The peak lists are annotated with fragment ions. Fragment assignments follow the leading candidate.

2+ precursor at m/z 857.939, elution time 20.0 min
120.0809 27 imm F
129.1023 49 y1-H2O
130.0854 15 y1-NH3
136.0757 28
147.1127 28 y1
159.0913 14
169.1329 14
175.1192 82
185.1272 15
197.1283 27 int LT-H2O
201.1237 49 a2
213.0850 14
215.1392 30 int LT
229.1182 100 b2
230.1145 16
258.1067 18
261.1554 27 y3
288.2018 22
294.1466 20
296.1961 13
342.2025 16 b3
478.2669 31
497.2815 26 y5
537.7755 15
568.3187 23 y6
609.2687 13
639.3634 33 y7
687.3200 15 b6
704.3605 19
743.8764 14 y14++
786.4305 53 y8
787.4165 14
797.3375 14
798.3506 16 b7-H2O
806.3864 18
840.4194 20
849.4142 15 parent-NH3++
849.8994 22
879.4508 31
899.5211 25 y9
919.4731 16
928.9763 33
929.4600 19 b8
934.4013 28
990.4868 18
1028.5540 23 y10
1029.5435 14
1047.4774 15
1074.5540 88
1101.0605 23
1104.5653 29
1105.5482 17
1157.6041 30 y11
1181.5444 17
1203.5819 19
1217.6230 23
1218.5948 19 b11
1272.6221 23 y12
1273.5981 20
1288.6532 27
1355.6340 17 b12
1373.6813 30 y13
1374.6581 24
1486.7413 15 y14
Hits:
- VELTDEEIFAAHVGGK (confident)
PTMs: none
Bond coverage: 13 of 15
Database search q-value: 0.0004
Precursor neutral mass: 1713.863 Da

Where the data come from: Proteins were cut into peptides with trypsin. Peptides were fragmented with HCD and the spectra were recorded on Q Exactive HF.